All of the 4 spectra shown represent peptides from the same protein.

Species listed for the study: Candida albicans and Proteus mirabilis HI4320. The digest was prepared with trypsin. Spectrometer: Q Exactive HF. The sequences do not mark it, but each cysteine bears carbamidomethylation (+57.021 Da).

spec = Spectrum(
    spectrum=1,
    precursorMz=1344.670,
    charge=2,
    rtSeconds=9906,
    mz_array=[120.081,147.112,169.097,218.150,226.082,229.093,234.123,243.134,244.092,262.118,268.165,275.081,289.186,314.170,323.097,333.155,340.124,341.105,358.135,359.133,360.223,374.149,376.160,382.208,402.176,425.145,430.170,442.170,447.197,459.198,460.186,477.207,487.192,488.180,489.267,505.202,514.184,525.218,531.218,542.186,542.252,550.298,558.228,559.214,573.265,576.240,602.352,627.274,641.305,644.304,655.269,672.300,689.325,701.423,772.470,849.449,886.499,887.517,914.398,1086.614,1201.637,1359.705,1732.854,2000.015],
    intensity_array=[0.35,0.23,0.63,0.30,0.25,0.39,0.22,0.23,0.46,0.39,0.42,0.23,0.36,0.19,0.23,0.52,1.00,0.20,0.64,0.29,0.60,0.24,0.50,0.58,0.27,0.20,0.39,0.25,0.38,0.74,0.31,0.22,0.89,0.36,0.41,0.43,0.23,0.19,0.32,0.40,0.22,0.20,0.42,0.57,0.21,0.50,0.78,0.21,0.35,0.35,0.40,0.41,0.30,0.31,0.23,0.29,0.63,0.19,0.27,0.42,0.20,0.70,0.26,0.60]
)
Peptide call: ENNFALPAVNCVGTDSINAVLEAAAK
Posterior probability: 99%
Lower-ranked matches: none
Marked peaks: 120.08 imm F, 147.11 y1, 169.10 int(PA), 218.15 y2, 226.08 b2-H2O, 229.09 int(NN), 234.12 int(NF-CO), 243.13 int(LE), 244.09 b2, 262.12 int(NF), 268.17 int(PAV), 275.08 int(NC), 289.19 y3, 314.17 int(LEA), 333.16 int(NFA), 340.12 b3-H2O, 341.11 b3-NH3, 358.14 b3, 360.22 y4, 374.15 int(VNC), 376.16 int(NNF), 382.21 int(PAVN), 447.20 int(NNFA), 477.21 a4, 487.19 b4-H2O, 488.18 b4-NH3, 489.27 y5, 505.20 b4, 558.23 b5-H2O, 559.21 b5-NH3, 576.24 b5, 602.35 y6, 641.31 int(PAVNCV), 672.30 b6-NH3, 689.33 b6, 701.42 y7, 886.50 y9, 1086.61 y11, 1201.64 y12, 1359.71 y14, 1732.85 y17, 2000.02 y20

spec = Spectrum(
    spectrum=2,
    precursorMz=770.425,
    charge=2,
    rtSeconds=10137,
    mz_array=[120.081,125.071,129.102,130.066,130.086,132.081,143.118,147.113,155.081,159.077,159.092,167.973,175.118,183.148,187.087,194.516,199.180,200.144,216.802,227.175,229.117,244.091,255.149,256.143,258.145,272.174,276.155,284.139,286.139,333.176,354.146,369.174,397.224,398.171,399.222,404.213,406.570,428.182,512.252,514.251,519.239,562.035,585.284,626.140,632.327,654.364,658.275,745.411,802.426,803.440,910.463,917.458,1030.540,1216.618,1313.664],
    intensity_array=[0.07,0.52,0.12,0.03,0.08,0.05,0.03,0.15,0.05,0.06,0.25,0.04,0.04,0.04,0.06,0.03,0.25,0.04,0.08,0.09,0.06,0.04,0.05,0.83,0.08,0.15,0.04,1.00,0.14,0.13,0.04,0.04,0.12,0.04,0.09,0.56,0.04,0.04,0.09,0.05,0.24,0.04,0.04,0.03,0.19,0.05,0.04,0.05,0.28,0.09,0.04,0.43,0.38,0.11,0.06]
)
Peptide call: LLPWIDGLLDAGEK
Posterior probability: 99%
Lower-ranked matches: none
Marked peaks: 129.10 y1-H2O, 130.09 y1-NH3, 147.11 y1, 159.09 imm W, 199.18 a2, 227.18 b2, 229.12 int(ID), 244.09 int(DAG), 256.14 int(PW-CO), 258.15 y2-H2O, 276.16 y2, 284.14 int(PW), 286.14 int(IDG), 333.18 y3, 397.22 int(LPW), 399.22 int(IDGL), 404.21 y4, 512.25 int(PWID), 519.24 y5, 632.33 y6, 745.41 y7, 802.43 y8, 917.46 y9, 1030.54 y10, 1216.62 y11, 1313.66 y12

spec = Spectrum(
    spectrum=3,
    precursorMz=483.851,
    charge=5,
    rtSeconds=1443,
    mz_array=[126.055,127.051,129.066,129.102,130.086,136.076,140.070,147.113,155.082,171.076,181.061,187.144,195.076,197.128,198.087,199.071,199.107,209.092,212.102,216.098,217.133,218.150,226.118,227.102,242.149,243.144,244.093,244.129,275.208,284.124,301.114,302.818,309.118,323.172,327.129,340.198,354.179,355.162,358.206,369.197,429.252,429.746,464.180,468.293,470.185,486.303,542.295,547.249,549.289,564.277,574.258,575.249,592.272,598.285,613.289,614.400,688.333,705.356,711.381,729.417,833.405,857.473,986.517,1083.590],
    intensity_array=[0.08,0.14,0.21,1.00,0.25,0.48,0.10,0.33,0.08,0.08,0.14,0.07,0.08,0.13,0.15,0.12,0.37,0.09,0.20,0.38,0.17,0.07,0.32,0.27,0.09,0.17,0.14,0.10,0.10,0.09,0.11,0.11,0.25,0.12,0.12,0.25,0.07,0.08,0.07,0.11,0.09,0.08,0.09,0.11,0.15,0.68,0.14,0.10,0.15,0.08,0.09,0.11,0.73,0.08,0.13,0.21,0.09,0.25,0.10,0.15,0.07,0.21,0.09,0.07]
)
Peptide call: KNEGYLQSQLGNPEGADKPNKK
Posterior probability: 99%
Lower-ranked matches: none
Marked peaks: 129.07 int(GA), 129.10 y1-H2O, 130.09 y1-NH3, 136.08 imm Y, 147.11 y1, 198.09 int(QS-H2O), 199.11 int(PE-CO), 209.09 int(PE-H2O), 212.10 int(NP), 216.10 int(QS), 226.12 b2-NH3, 227.10 int(PE), 242.15 int(LQ), 243.14 b2, 244.09 int(NE), 244.13 int(DK), 275.21 y2, 284.12 int(PEG), 301.11 int(NEG), 340.20 int(KPN), 354.18 b3-H2O, 355.16 b3-NH3, 429.25 y8²⁺, 464.18 int(NEGY), 468.29 y4-H2O, 470.19 int(PEGAD), 486.30 y4, 542.30 y10²⁺, 564.28 a5, 574.26 b5-H2O, 575.25 b5-NH3, 592.27 b5, 598.29 int(PEGADK), 614.40 y5, 688.33 b6-NH3, 705.36 b6, 729.42 y6, 833.41 b7, 857.47 y8, 986.52 y9, 1083.59 y10

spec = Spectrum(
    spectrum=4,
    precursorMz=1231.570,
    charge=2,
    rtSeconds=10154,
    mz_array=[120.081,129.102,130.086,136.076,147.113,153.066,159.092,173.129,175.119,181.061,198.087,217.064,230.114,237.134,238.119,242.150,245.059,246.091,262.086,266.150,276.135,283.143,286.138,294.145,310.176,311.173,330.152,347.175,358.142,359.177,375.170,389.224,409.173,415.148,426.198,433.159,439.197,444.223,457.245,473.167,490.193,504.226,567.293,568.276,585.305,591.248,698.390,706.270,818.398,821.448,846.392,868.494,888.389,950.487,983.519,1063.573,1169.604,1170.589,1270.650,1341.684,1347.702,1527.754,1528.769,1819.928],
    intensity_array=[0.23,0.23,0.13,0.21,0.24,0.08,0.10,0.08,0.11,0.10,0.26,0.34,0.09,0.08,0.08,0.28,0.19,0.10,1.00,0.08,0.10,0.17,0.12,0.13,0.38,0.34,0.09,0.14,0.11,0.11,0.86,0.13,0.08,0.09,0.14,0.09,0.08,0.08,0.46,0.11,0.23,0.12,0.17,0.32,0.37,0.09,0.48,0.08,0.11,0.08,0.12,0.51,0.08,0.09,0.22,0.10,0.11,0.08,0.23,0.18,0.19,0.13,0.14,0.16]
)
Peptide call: M(+15.99)NIDTDTQWATWDGILQFYK
Posterior probability: 99%
Lower-ranked matches: none
Marked peaks: 120.08 imm F, 129.10 y1-H2O, 130.09 y1-NH3, 136.08 imm Y, 147.11 y1, 159.09 imm W, 198.09 b2-CH4SO, 230.11 int(TQ), 242.15 int(LQ), 245.06 b2-NH3, 262.09 b2, 276.14 int(QF), 286.14 int(DGI), 310.18 y2, 311.17 b3-CH4SO, 347.18 a3, 358.14 b3-NH3, 375.17 b3, 426.20 b4-CH4SO, 433.16 int(DTDT), 439.20 int(QFY), 457.25 y3, 473.17 b4-NH3, 490.19 b4, 567.29 y4-H2O, 568.28 y4-NH3, 585.31 y4, 591.25 b5, 698.39 y5, 706.27 b6, 868.49 y7, 983.52 y8, 1169.60 y9, 1270.65 y10, 1341.68 y11, 1527.75 y12, 1528.77 y12 isotope
Apparently also in the isolation window: AAFSFQGHPEASPGPHDAAPLFDHFIELIEQYR (3+), giving 175.12 y1, 821.45 y6, 846.39 b8, 1063.57 y8, 1347.70 y10, 1819.93 y14

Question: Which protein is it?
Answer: Fructose-bisphosphate aldolase (fbaA, B4EUH9, Proteus mirabilis).

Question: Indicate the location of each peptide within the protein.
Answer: ENNFALPAVNCVGTDSINAVLEAAAK (27-52), LLPWIDGLLDAGEK (116-129), MNIDTDTQWATWDGILQFYK (286-305), KNEGYLQSQLGNPEGADKPNKK (306-327).

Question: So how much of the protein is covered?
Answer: Sequence coverage is 23% (82 of 359 residues).